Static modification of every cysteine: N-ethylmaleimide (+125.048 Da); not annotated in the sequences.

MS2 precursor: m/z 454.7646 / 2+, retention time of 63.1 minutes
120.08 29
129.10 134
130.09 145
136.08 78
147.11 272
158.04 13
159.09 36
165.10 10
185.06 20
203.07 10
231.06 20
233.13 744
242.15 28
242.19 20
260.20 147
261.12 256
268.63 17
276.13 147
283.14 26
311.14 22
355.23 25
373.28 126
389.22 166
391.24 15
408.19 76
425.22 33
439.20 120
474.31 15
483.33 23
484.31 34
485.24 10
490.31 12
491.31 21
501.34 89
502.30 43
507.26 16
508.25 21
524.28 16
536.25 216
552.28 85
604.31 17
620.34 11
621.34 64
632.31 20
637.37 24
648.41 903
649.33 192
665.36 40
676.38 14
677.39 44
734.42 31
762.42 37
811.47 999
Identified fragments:
- 147.11: y1 +K
- 260.20: y2 +L
- 373.28: y3 +L
- 501.34: y4 +Q
- 648.41: y5 +F
- 811.47: y6 +Y
- 261.12: b2 +PY
- 408.19: b3 +F
- 536.25: b4 +Q
- 649.33: b5 +L
- 762.42: b6 +L
- 129.10: y1-H2O
- 130.09: y1-NH3
- 242.19: y2-H2O
- 483.33: y4-H2O
- 484.31: y4-NH3
- 632.31: b5-NH3
- 233.13: a2
- 508.25: a4
- 621.34: a5
- 734.42: a6
- 242.15: internal QL
- 276.13: internal FQ
- 283.14: internal YF-CO
- 311.14: internal YF
- 355.23: internal QLL
- 389.22: internal FQL
- 439.20: internal YFQ
- 502.30: internal FQLL
- 552.28: internal YFQL
- 120.08: immonium F
- 136.08: immonium Y
What it could be: {"PYFQLLK": "almost certain"}
Modified residues: none; Molecular formula: C46H69N9O10; Calculated monoisotopic mass: 907.5167 Da; Matched intensity: 93%; Bonds covered: 6 of 6; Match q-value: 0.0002; Order not fixed by the main ion series: none

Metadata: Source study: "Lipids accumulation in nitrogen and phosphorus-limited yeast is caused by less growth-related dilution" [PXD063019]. Organisms in this study: Yarrowia lipolytica and Rhodotorula toruloides. Sample details: strain: IFO0880; material: cells; method: label-free data-dependent acquisition, Orbitrap Fusion Lumos. Enzymatic digestion was performed using trypsin. How were the ions fragmented? By HCD.